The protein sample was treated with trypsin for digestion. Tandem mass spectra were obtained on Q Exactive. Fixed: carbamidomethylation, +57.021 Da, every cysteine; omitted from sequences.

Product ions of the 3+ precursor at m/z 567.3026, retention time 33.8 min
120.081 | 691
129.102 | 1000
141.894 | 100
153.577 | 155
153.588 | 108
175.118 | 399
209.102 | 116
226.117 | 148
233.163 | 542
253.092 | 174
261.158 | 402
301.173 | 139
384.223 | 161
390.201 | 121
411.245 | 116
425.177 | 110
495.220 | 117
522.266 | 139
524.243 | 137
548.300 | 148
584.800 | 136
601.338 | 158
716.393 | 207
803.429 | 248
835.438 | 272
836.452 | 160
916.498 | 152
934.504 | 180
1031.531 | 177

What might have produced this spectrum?
1. LFVTAHDISPAHHVR - high

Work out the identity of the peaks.
m/z 120.081: imm. F
m/z 233.163: a2
m/z 261.158: b2
m/z 175.118: y1
m/z 803.429: y7
m/z 716.393: y6
m/z 1031.531: y9
m/z 253.092: HD internal
m/z 916.498: y8
m/z 548.300: y4
m/z 584.800: y10^2
m/z 411.245: y3
m/z 209.102: AH internal
m/z 425.177: TAHD internal

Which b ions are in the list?
b2.